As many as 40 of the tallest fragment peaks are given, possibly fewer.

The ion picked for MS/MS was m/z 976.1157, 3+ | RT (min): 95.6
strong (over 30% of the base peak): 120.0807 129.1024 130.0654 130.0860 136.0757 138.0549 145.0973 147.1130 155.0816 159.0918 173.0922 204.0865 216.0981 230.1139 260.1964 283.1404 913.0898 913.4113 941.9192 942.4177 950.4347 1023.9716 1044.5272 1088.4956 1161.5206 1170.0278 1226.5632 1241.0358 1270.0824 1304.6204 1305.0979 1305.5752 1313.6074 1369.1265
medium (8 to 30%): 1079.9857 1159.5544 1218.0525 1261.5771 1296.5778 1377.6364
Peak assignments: imm(F) at 120.0807, y1-18 at 129.1024, y1-17 at 130.0860, imm(Y) at 136.0757, a2 at 145.0973, y1 at 147.1130, b2-18 at 155.0816, imm(W) at 159.0918, b2 at 173.0922, internal QS at 216.0981, internal TQ at 230.1139, y2 at 260.1964, b3-18 at 283.1404, y16-17^2 at 913.4113, y17-17^2 at 941.9192, y17-17^2 13C at 942.4177, y17^2 at 950.4347, y18^2 at 1023.9716, y9 at 1044.5272, y19-17^2 at 1079.9857, y19^2 at 1088.4956, y20-17^2 at 1161.5206, y20^2 at 1170.0278, y21-17^2 at 1218.0525, y21^2 at 1226.5632, y22-17^2 at 1261.5771, y22^2 at 1270.0824, y23-17^2 at 1305.0979, y23^2 at 1313.6074, y24-17^2 at 1369.1265, y24^2 at 1377.6364
Best match: ATQSSLYEFGIAYNAIDGNQANNWIK with a calcium ion in place of two protons (+37.947 Da); the site is not settled, probability 40%
Measured neutral mass: 2925.325 Da

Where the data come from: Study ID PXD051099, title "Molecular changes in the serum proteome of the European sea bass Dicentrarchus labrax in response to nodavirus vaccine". Taxon: Dicentrarchus labrax. The sample: material: blood serum. Digestion of the proteins employed trypsin. Spectrometer: Orbitrap Exploris 480.